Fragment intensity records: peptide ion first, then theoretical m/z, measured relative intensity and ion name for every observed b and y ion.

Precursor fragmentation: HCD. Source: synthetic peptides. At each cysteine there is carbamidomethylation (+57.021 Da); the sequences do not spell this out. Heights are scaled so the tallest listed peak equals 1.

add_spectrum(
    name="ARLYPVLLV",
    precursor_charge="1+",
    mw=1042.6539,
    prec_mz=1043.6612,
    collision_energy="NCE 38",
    data=[(228.146, 1.00, "b2"), (341.230, 0.44, "b3"), (504.293, 0.58, "b4"), (813.498, 0.36, "b7")]
)

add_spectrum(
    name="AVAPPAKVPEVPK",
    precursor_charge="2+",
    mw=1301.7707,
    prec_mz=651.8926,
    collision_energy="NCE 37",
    data=[(147.113, 0.18, "y1"), (171.113, 0.36, "b2"), (242.150, 0.11, "b3"), (244.166, 1.00, "y2"), (339.203, 0.02, "b4"), (343.234, 0.08, "y3"), (398.750, 0.01, "y7^2+"), (434.269, 0.01, "y8^2+"), (436.255, 0.01, "b5"), (482.795, 0.23, "y9^2+"), (507.293, 0.01, "b6"), (531.321, 0.54, "y10^2+"), (566.840, 0.03, "y11^2+"), (569.329, 0.37, "y5"), (635.388, 0.01, "b7"), (668.398, 0.08, "y6"), (734.456, 0.10, "b8"), (796.493, 0.06, "y7"), (867.530, 0.07, "y8"), (960.551, 0.07, "b10"), (964.583, 0.30, "y9"), (1059.620, 0.05, "b11"), (1061.635, 0.14, "y10"), (1132.672, 0.02, "y11")]
)

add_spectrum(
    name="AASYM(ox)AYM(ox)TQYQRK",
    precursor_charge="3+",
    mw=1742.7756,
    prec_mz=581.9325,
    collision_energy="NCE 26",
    data=[(143.081, 0.24, "b2"), (147.113, 0.04, "y1"), (230.114, 0.09, "b3"), (303.214, 0.01, "y2"), (431.272, 0.01, "y3"), (485.742, 0.01, "y7^2+"), (567.274, 0.14, "y8^2+"), (594.336, 0.05, "y4"), (602.793, 0.36, "y9^2+"), (676.310, 0.67, "y10^2+"), (722.394, 0.02, "y5"), (757.842, 0.30, "y11^2+"), (801.358, 1.00, "y12^2+"), (823.442, 0.05, "y6"), (836.877, 0.10, "y13^2+"), (970.477, 0.01, "y7"), (1133.541, 0.01, "y8")]
)

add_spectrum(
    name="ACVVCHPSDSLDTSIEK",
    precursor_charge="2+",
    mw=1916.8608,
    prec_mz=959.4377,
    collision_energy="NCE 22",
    data=[(232.075, 0.17, "b2"), (276.155, 0.16, "y2"), (331.143, 0.28, "b3"), (430.212, 0.18, "b4"), (577.319, 0.34, "y5"), (590.242, 0.10, "b5"), (727.301, 0.67, "b6"), (744.835, 0.24, "y13^2+"), (794.370, 0.40, "y14^2+"), (843.904, 0.20, "y15^2+"), (886.385, 0.23, "b16^2+"), (892.462, 0.29, "y8"), (1026.413, 0.19, "b9"), (1191.574, 1.00, "y11"), (1328.633, 0.31, "y12"), (1341.556, 0.32, "b12"), (1488.663, 0.22, "y13"), (1587.732, 0.11, "y14")]
)

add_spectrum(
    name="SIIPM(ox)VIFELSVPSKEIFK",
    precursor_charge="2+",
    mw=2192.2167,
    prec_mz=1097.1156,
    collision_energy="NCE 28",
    data=[(147.113, 0.01, "y1"), (201.123, 0.11, "b2"), (294.181, 0.07, "y2"), (314.207, 0.04, "b3"), (407.265, 0.02, "y3"), (536.308, 0.02, "y4"), (558.296, 0.01, "b5"), (657.364, 0.06, "b6"), (751.435, 0.01, "y6"), (770.448, 0.04, "b7"), (848.488, 0.29, "y7"), (917.516, 0.02, "b8"), (940.516, 1.00, "y16^2+"), (947.556, 0.07, "y8"), (950.529, 0.01, "b17^2+"), (997.058, 0.09, "y17^2+"), (1034.588, 0.13, "y9"), (1046.559, 0.03, "b9"), (1147.672, 0.07, "y10"), (1159.643, 0.02, "b10"), (1246.675, 0.01, "b11"), (1276.715, 0.06, "y11"), (1345.744, 0.01, "b12"), (1423.783, 0.12, "y12"), (1536.867, 0.04, "y13"), (1635.936, 0.01, "y14"), (1880.024, 0.01, "y16")]
)

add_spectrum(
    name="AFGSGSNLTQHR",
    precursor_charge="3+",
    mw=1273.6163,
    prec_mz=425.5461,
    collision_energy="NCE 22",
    data=[(175.119, 0.02, "y1"), (219.113, 0.10, "b2"), (276.134, 0.01, "b3"), (312.178, 0.02, "y2"), (327.688, 0.01, "y5^2+"), (363.166, 0.01, "b4"), (384.709, 0.01, "y6^2+"), (428.225, 0.02, "y7^2+"), (440.236, 0.02, "y3"), (456.736, 0.06, "y8^2+"), (500.252, 0.08, "y9^2+"), (528.763, 1.00, "y10^2+"), (541.284, 0.06, "y4"), (602.297, 0.11, "y11^2+"), (621.263, 0.01, "b7"), (654.368, 0.02, "y5"), (734.347, 0.01, "b8"), (768.411, 0.01, "y6"), (855.443, 0.01, "y7"), (912.465, 0.01, "y8")]
)

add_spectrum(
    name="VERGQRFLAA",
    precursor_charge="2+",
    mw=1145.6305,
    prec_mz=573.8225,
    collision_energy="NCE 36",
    data=[(161.092, 0.65, "y2"), (229.118, 0.28, "b2"), (363.704, 0.80, "b6^2+"), (385.219, 0.55, "b3"), (421.245, 0.20, "y4"), (459.767, 1.00, "y8^2+"), (493.780, 0.24, "b8^2+"), (524.288, 0.26, "y9^2+"), (529.299, 0.43, "b9^2+"), (762.426, 0.97, "y7")]
)

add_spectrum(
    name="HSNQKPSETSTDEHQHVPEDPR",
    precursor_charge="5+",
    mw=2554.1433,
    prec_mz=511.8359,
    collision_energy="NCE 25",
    data=[(175.119, 0.03, "y1"), (225.098, 0.02, "b2"), (272.172, 1.00, "y2"), (307.151, 0.39, "y5^2+"), (415.199, 0.02, "y10^3+"), (454.715, 0.08, "b8^2+"), (467.200, 0.03, "b4"), (569.584, 0.07, "b15^3+"), (595.295, 0.03, "b5"), (613.294, 0.56, "y5"), (615.270, 0.73, "b16^3+"), (648.293, 0.32, "b17^3+"), (654.293, 0.05, "y17^3+"), (656.792, 0.19, "b12^2+"), (789.843, 0.02, "b14^2+"), (853.872, 0.07, "b15^2+"), (922.401, 0.05, "b16^2+")]
)

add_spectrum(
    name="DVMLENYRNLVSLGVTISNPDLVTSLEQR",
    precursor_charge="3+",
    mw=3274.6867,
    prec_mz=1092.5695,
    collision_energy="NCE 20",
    data=[(175.119, 0.08, "y1"), (303.178, 0.08, "y2"), (432.220, 0.11, "y3"), (545.304, 0.09, "y4"), (579.312, 0.18, "y10^2+"), (624.806, 0.07, "b10^2+"), (632.336, 0.08, "y5"), (636.333, 0.07, "y11^2+"), (674.340, 0.14, "b11^2+"), (679.849, 0.06, "y12^2+"), (717.856, 0.10, "b12^2+"), (733.384, 0.27, "y6"), (774.398, 0.06, "b13^2+"), (786.915, 0.09, "y14^2+"), (802.909, 0.49, "b14^2+"), (832.452, 0.12, "y7"), (852.443, 0.25, "b15^2+"), (902.967, 0.21, "b16^2+"), (959.509, 0.07, "b17^2+"), (1003.025, 0.09, "b18^2+"), (1060.046, 0.13, "b19^2+"), (1060.563, 0.25, "y9"), (1071.094, 0.07, "y20^2+"), (1157.616, 1.00, "y10"), (1248.604, 0.16, "b10"), (1271.659, 0.35, "y11"), (1344.719, 0.07, "y24^2+"), (1347.673, 0.38, "b11"), (1358.691, 0.43, "y12"), (1434.705, 0.09, "b12"), (1471.775, 0.12, "y13"), (1547.789, 0.22, "b13"), (1572.823, 0.17, "y14")]
)

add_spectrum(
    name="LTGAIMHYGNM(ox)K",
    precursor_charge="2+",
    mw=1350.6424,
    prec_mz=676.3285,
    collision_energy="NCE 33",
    data=[(147.113, 0.20, "y1"), (215.139, 0.73, "b2"), (272.160, 0.28, "b3"), (294.148, 0.16, "y2"), (343.198, 1.00, "b4"), (383.171, 0.16, "y6^2+"), (408.191, 0.09, "y3"), (448.691, 0.19, "y7^2+"), (456.282, 0.15, "b5"), (465.213, 0.44, "y4"), (505.233, 0.16, "y8^2+"), (529.758, 0.02, "b10^2+"), (540.752, 0.15, "y9^2+"), (569.263, 0.53, "y10^2+"), (587.322, 0.06, "b6"), (619.786, 0.75, "y11^2+"), (628.276, 0.66, "y5"), (724.381, 0.16, "b7"), (765.335, 0.76, "y6"), (887.444, 0.08, "b8"), (896.375, 0.80, "y7"), (944.466, 0.05, "b9"), (1009.459, 0.30, "y8"), (1058.509, 0.10, "b10"), (1080.496, 0.08, "y9"), (1137.518, 0.49, "y10"), (1205.544, 0.02, "b11"), (1238.566, 0.10, "y11")]
)

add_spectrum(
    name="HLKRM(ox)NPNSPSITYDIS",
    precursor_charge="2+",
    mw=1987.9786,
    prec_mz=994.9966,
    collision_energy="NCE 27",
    data=[(110.071, 0.05, "imm(H)"), (219.134, 0.02, "y2"), (251.150, 0.21, "b2"), (379.245, 0.03, "b3"), (497.224, 0.01, "y4"), (535.346, 0.03, "b4"), (547.780, 0.02, "b9^2+"), (596.306, 0.03, "b10^2+"), (598.272, 0.02, "y5"), (639.822, 0.06, "b11^2+"), (682.382, 0.09, "b5"), (696.364, 0.22, "b12^2+"), (711.356, 0.02, "y6"), (746.888, 0.20, "b13^2+"), (796.425, 0.18, "b6"), (828.420, 0.15, "b14^2+"), (869.925, 0.08, "y15^2+"), (885.933, 1.00, "b15^2+"), (893.477, 0.02, "b7"), (895.441, 0.14, "y8"), (926.467, 0.06, "y16^2+"), (942.475, 0.65, "b16^2+"), (982.473, 0.04, "y9"), (1007.520, 0.07, "b8"), (1094.552, 0.10, "b9"), (1193.568, 0.05, "y11"), (1391.721, 0.04, "b12"), (1492.769, 0.01, "b13"), (1610.748, 0.01, "y14")]
)

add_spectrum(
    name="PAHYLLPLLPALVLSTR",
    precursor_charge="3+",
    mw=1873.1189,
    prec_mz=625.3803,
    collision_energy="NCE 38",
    data=[(169.097, 0.29, "b2"), (175.119, 0.09, "y1"), (276.167, 0.03, "y2"), (291.655, 0.01, "b5^2+"), (306.156, 0.09, "b3"), (348.197, 0.02, "b6^2+"), (363.199, 0.11, "y3"), (396.724, 0.23, "b7^2+"), (428.766, 0.14, "y8^2+"), (453.266, 0.05, "b8^2+"), (469.219, 0.16, "b4"), (476.283, 0.27, "y4"), (558.334, 0.03, "b10^2+"), (575.351, 0.34, "y5"), (582.303, 0.31, "b5"), (688.435, 0.39, "y6"), (695.388, 0.49, "b6"), (759.472, 0.32, "y7"), (792.440, 0.12, "b7"), (856.525, 1.00, "y8"), (905.524, 0.23, "b8"), (969.609, 0.04, "y9"), (1018.608, 0.08, "b9")]
)

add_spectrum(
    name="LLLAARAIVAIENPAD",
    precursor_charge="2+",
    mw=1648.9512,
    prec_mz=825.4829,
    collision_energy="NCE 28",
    data=[(205.082, 0.03, "y2"), (227.175, 0.09, "b2"), (302.135, 1.00, "y3"), (416.178, 0.17, "y4"), (461.316, 0.02, "b9^2+"), (496.834, 0.09, "b10^2+"), (545.220, 0.05, "y5"), (553.376, 0.04, "b11^2+"), (617.898, 0.02, "b12^2+"), (658.304, 0.04, "y6"), (674.919, 0.04, "b13^2+"), (709.472, 0.03, "b7"), (729.341, 0.04, "y7"), (822.556, 0.11, "b8"), (921.624, 0.26, "b9"), (992.661, 0.23, "b10"), (1105.746, 0.30, "b11"), (1234.788, 0.26, "b12"), (1348.831, 0.56, "b13")]
)